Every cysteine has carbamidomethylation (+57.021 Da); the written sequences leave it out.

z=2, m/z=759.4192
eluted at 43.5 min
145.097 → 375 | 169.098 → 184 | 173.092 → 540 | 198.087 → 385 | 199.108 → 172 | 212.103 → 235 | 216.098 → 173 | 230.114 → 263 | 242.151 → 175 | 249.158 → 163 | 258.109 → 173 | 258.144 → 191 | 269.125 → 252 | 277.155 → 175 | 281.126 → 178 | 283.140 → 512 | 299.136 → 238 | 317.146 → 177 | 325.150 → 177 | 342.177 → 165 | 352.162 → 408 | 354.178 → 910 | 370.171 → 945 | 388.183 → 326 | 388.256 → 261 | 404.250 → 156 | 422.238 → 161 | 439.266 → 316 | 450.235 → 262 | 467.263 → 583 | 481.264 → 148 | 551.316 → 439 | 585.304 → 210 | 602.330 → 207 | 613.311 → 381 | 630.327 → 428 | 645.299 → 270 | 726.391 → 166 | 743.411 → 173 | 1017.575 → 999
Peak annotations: 1017.575 is y9 | 370.171 is b5-H2O | 354.178 is PANA internal | 467.263 is PANAL internal | 173.092 is b2 | 283.140 is PAN internal | 551.316 is y4 | 630.327 is PANALY internal | 198.087 is AGS-H2O internal | 145.097 is a2 | 388.183 is b5 | 230.114 is b3 | 388.256 is y3 | 299.136 is b4-H2O | 212.103 is b3-H2O | 258.144 is y2-NH3 | 317.146 is b4 | 216.098 is AGS internal
Ranking:
* TAGSAIPANALYLQK [secure, 99%]
Molecular formula: C68H112N18O21; Theoretical neutral mass: 1516.8249 Da; Matched intensity: 63%; Cleavages seen: 7 of 14; Observed mass: 1516.824 Da

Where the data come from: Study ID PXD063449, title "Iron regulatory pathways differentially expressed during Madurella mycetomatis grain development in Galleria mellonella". Derived from Madurella mycetomatis. Sample details: strain: MM55; material: mycelia; treatment: iron limitation; time: 7 days; medium: iron-deplete yeast nitrogen base with glucose and glutamine, pH 6.5; extract: SDS lysate, FASP tryptic digest. Digestion of the proteins employed trypsin. Which instrument and fragmentation? Q Exactive and HCD.